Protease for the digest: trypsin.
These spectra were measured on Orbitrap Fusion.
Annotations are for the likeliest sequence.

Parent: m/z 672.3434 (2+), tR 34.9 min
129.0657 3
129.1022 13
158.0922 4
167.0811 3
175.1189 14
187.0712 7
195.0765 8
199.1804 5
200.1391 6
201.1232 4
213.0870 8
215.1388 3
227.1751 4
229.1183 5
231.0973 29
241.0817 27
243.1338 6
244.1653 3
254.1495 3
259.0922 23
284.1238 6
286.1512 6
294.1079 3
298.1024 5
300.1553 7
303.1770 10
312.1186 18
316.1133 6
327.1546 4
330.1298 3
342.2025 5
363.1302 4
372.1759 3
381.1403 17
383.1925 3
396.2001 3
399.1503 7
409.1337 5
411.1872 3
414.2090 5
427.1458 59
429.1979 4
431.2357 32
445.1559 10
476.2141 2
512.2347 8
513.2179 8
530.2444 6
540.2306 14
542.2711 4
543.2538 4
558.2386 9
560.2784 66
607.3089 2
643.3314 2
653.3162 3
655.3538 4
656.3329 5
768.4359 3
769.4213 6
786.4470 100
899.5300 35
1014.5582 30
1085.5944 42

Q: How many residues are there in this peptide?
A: Peptide length = 11 residues.

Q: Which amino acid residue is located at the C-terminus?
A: Arginine, i.e. R.

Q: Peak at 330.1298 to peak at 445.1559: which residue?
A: The separation is 115.0261, consistent with aspartate (D) at residue mass 115.0269.

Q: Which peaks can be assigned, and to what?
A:
786.4470 → y6
560.2784 → y4
427.1458 → b4-H2O
1085.5944 → y9
899.5300 → y7
431.2357 → y3
1014.5582 → y8
231.0973 → a2
241.0817 → b2-H2O
259.0922 → b2
312.1186 → b3-H2O
540.2306 → b5-H2O
175.1189 → y1
445.1559 → b4
303.1770 → y2
558.2386 → b5
300.1553 → ADL internal
187.0712 → AD internal
530.2444 → a5
316.1133 → EAD internal
243.1338 → LE internal
769.4213 → y6-NH3
286.1512 → y2-NH3
342.2025 → DLL internal
414.2090 → y3-NH3
199.1804 → LL-CO internal
656.3329 → y5-NH3
229.1183 → DL internal
298.1024 → EAD-H2O internal
543.2538 → y4-NH3
542.2711 → y4-H2O
429.1979 → EADL internal
158.0922 → y1-NH3
201.1232 → DL-CO internal
227.1751 → LL internal
655.3538 → y5-H2O
330.1298 → b3
215.1388 → LE-CO internal
653.3162 → b6-H2O
768.4359 → y6-H2O

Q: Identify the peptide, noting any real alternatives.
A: EEADLLLEQQR
How sure: firm
Lower-ranked matches: none

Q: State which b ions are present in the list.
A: b2, b3, b4 and b5.

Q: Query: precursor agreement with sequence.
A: m/z (calc) = 672.3437; error = -0.5 ppm.

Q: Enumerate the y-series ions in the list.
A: y1, y2, y3, y4, y6, y7, y8 and y9.

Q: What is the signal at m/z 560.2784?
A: Peak at m/z 560.2784, assigned y4: the last 4 residues (EQQR), charge 1+.